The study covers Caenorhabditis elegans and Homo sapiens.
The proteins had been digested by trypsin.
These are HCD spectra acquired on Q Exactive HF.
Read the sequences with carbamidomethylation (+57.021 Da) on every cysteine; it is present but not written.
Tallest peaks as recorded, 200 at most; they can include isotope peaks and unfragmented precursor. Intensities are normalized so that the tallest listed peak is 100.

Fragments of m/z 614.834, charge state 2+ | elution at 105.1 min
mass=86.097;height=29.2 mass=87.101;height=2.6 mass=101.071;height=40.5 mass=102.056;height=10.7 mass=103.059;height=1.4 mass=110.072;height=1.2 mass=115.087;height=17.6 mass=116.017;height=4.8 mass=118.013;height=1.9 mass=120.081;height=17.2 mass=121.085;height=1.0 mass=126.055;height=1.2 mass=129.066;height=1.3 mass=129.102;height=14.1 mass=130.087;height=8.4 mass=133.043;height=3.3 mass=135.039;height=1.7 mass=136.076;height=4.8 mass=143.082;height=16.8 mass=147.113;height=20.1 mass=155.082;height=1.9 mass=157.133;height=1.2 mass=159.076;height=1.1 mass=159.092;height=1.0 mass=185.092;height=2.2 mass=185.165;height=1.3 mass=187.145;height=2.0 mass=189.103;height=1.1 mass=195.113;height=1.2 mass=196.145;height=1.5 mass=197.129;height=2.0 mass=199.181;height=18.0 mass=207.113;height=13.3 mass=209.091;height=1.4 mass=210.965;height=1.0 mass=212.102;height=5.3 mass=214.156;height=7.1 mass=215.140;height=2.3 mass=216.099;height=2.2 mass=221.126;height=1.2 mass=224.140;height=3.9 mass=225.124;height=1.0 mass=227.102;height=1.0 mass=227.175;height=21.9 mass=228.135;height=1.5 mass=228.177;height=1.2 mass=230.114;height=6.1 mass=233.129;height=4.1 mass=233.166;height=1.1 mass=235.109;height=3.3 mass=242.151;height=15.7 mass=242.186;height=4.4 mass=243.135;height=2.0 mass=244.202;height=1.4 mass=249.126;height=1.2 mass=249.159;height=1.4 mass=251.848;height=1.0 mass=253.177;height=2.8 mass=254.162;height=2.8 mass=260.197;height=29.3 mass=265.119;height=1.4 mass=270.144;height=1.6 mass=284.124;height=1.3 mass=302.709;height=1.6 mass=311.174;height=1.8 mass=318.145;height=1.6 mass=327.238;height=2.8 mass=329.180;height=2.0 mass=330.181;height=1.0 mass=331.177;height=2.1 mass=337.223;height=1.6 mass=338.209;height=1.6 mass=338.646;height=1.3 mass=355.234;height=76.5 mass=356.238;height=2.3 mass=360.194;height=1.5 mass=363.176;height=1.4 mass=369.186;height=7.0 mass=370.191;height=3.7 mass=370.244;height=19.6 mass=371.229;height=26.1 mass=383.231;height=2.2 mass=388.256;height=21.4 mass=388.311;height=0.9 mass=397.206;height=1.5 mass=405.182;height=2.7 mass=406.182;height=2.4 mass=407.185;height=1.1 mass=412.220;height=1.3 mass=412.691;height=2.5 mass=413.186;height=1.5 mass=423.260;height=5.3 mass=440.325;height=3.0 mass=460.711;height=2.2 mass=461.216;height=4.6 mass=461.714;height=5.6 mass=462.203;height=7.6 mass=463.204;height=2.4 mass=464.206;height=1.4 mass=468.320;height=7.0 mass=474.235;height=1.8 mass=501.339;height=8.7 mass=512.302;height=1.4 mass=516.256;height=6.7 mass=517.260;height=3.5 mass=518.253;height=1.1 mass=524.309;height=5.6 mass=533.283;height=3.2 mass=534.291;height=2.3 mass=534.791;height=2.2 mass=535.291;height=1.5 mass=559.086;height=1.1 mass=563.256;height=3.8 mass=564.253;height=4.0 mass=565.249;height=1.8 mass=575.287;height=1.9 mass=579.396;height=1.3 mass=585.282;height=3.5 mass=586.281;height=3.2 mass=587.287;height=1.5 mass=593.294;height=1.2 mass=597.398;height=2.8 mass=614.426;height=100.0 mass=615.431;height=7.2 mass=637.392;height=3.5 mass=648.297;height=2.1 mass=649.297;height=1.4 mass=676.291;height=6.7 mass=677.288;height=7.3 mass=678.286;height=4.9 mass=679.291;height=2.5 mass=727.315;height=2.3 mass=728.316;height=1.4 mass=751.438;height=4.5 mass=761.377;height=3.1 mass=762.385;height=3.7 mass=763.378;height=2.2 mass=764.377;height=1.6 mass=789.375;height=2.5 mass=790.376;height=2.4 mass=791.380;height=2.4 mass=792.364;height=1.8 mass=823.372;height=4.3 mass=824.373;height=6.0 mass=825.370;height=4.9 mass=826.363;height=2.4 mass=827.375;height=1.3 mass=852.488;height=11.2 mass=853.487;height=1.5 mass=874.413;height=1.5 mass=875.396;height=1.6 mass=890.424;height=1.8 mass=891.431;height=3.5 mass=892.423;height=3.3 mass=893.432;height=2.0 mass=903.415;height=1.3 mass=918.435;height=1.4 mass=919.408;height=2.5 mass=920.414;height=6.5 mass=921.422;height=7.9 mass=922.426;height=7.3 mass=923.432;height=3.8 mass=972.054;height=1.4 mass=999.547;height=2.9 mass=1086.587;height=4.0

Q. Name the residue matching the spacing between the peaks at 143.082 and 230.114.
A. It works out to 87.032, which fits serine (S) (residue mass 87.032).

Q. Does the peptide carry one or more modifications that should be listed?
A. The answer is no.

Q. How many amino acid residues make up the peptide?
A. Length: 11 residues.

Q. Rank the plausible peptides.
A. AASFTNLTYIK
Confidence in the match: 99%

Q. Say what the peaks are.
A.
mz,ion
147.113,y1
260.197,y2
423.260,y3
524.309,y4
637.392,y5
751.438,y6
852.488,y7
999.547,y8
1086.587,y9
143.082,b2
230.114,b3
129.102,y1-18
130.087,y1-17
242.186,y2-18
212.102,b3-18
789.375,b8-17
115.087,a2
311.174,int(TNL-18)
329.180,int(TNL)
86.097,immonium L/I
120.081,immonium F
136.076,immonium Y
87.101,immonium L/I M+1
121.085,immonium F M+1
330.181,int(TNL) M+1
790.376,b8-17 M+1
791.380,b8-17 M+2
853.487,y7 M+1

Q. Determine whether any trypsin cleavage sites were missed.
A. No.

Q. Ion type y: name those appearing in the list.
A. y1, y2, y3, y4, y5, y6, y7, y8 and y9.